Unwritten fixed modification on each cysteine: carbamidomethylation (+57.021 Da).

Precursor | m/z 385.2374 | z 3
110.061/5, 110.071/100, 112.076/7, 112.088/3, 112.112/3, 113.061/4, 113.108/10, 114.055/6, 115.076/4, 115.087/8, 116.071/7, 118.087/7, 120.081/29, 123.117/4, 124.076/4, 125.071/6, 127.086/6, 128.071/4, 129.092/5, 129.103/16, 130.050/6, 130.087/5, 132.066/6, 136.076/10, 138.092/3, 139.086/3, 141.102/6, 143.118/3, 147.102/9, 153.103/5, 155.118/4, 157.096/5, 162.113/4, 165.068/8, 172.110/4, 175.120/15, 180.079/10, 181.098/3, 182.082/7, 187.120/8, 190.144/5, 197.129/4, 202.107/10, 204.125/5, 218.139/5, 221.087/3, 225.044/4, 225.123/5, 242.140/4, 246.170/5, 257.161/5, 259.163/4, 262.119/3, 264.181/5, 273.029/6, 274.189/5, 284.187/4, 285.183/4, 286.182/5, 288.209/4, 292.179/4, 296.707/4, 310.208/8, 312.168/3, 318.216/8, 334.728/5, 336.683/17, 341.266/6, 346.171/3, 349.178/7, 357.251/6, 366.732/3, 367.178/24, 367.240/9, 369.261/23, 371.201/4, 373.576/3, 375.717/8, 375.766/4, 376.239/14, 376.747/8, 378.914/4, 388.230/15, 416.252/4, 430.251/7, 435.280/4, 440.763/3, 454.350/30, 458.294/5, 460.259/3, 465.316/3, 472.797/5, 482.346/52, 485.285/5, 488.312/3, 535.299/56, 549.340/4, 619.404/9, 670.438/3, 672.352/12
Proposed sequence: RVLIHFNVR (99%)
Chemical formula: C53H88N18O11 | Error: +2.1 ppm | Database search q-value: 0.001 | Protein: Pleckstrin homology domain-containing family B member 1 (PLEKHB1, Q9UF11) | Residues: 65-73 | Organism: Homo sapiens | Precursor neutral mass: 1152.690 Da | Residues the ladder does not order: R1-L3
Ions assigned: y1 at 175.12; y2 at 274.19; y3 at 388.23; y4 at 535.30; y5 at 672.35; y5++ at 336.68; b3 at 369.26; b4 at 482.35; b5 at 619.40; b5++ at 310.21; b7++ at 440.76; y2-NH3 at 257.16; y3-NH3 at 371.20; b2-NH3++ at 120.08; b4-NH3 at 465.32; a3 at 341.27; a4 at 454.35; internal FN at 262.12; imm(H) at 110.07; imm(R-NH3) at 112.09

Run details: Sampled organism(s): Homo sapiens. A protease was not used on the sample before the peptides were measured. Acquisition details: instrument Orbitrap Exploris 480, fragmentation HCD.